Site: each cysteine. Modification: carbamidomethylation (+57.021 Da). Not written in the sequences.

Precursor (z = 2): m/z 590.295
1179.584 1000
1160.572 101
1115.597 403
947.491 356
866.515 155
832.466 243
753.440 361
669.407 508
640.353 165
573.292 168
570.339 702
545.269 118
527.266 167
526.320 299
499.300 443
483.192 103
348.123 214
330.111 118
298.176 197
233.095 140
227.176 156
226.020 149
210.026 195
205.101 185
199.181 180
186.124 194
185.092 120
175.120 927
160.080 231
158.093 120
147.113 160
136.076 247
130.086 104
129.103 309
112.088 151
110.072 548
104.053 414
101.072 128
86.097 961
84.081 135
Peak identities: 175.120 = y1 +R | 499.300 = y5 | 570.339 = y6 +A | 669.407 = y7 +V | 832.466 = y8 +Y | 947.491 = y9 +D | 233.095 = b2 +MT | 348.123 = b3 +D | 158.093 = y1-17 | 330.111 = b3-18 | 205.101 = a2 | 1179.584 = prec | 104.053 = immonium M | 112.088 = immonium R-17 | 136.076 = immonium Y
Best match: MTDYVAPAGVR
ID confidence: secure
Other contenders: n/a
PTMs: none
Formula: C51H82N14O16S
Share of listed intensity explained: 50%
Cleavages seen: 6 of 10
Protein match: 2,3,4,5-tetrahydropyridine-2,6-dicarboxylate N-succinyltransferase (dapD, A0ABY3Z979)
Observed mass: 1178.575 Da

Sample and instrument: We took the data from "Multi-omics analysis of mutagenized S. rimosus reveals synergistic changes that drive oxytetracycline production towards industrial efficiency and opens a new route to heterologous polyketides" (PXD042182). Derived from Streptomyces rimosus subsp. rimosus. Sample conditions: material: cells. The proteins had been digested by trypsin. The spectra were recorded on Q Exactive HF. Processing: isotope clusters collapsed and converted to charge 1; other peaks left as measured.